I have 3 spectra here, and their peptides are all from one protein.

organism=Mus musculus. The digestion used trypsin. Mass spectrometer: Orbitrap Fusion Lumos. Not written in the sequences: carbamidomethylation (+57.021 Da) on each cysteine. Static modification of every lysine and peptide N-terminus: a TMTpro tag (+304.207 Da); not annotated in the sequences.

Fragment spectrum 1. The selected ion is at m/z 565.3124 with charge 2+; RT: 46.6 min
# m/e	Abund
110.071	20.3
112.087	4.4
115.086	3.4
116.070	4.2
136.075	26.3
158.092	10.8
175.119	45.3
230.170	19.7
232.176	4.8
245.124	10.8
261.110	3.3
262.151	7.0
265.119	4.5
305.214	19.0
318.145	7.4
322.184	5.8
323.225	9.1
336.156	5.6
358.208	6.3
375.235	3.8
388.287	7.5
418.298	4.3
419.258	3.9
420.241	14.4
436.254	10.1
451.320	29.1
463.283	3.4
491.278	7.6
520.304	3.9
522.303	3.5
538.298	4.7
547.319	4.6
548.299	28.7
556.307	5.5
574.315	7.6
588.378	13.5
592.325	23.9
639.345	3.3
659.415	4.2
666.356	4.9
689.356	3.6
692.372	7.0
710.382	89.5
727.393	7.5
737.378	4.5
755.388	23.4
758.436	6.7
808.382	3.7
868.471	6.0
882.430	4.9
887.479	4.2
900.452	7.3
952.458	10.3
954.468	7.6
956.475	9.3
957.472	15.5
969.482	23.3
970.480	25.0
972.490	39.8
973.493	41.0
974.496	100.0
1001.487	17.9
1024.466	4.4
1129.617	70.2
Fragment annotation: 112.09 = imm(R-NH3), 136.08 = imm(Y), 158.09 = y1-NH3+, 175.12 = y1+, 245.12 = y2-NH3+, 262.15 = y2+, 305.21 = whole tag, 318.15 = internal ATY-H2O, 336.16 = internal ATY, 358.21 = y3-NH3+, 375.24 = y3+, 420.24 = b1+, 463.28 = a2+, 491.28 = b2+, 538.30 = y4+, 556.31 = precursor-H2O++, 574.32 = b3-H2O+, 592.33 = b3+, 639.35 = y5+, 692.37 = y6-H2O+, 710.38 = y6+, 727.39 = a4+, 737.38 = b4-H2O+, 755.39 = b4+, 868.47 = b5+, 1129.62 = precursor+
Call: DATYLSR, 99%

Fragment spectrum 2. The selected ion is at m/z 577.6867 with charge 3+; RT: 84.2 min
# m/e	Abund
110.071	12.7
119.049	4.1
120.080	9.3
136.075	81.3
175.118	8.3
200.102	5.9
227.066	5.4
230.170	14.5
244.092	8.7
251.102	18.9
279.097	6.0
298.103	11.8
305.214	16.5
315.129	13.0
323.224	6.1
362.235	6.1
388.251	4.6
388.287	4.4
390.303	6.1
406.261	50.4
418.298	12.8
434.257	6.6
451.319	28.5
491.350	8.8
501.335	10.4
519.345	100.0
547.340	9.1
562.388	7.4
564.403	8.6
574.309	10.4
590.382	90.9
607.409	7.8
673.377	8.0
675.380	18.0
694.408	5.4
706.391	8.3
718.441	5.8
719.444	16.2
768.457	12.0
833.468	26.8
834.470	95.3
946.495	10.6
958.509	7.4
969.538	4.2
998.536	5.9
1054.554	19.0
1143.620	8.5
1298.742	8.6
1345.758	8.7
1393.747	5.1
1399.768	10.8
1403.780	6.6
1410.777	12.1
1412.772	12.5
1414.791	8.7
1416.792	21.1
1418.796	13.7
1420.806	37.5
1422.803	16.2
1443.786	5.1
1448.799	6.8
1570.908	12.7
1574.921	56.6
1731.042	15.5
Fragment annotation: 120.08 = imm(F), 136.08 = imm(Y), 305.21 = whole tag, 390.30 = a1+, 418.30 = b1+, 451.32 = y1+, 519.35 = a2+, 547.34 = b2+, 694.41 = b3+, 768.46 = y4+, 1731.04 = precursor+
Call: IEFLRPGYK, 98%

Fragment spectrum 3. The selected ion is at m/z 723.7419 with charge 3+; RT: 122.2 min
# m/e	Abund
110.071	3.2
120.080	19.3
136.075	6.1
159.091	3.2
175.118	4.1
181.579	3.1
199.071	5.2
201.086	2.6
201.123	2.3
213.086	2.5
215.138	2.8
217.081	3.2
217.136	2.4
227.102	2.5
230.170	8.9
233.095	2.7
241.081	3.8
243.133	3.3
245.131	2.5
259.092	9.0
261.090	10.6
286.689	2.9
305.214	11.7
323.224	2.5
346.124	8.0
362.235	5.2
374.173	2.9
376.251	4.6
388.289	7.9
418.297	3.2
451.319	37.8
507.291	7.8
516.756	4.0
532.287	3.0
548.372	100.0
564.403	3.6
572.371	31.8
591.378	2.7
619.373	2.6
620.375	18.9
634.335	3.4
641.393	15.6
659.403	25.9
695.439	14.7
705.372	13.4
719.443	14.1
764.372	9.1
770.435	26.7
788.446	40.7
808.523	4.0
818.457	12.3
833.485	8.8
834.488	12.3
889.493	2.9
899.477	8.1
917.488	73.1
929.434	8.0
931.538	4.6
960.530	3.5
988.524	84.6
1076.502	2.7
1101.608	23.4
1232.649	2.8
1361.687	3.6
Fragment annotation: 120.08 = imm(F), 199.07 = internal SE-H2O, 201.09 = internal EA, 201.12 = internal LS, 215.14 = internal EL-CO, 217.08 = internal SE, 217.14 = internal LM-CO, 233.10 = internal ME-CO, 241.08 = internal EE-H2O, 243.13 = internal EL, 245.13 = internal LM, 259.09 = internal EE, 261.09 = internal ME, 305.21 = whole tag, 346.12 = internal SEE, 362.24 = b1+, 374.17 = internal LME, 451.32 = y1+, 548.37 = y2+, 572.37 = b3+, 641.39 = b4-H2O+, 659.40 = b4+, 695.44 = y3+, 770.44 = b5-H2O+, 788.45 = b5+, 808.52 = y4+, 889.49 = a6+, 899.48 = b6-H2O+, 917.49 = b6+, 960.53 = a7+, 988.52 = b7+, 1101.61 = b8+, 1232.65 = b9+, 1361.69 = b10+
Call: GPLSEEALMELFPK, 99%

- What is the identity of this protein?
  Small subunit processome component 20 homolog (Utp20, Q5XG71).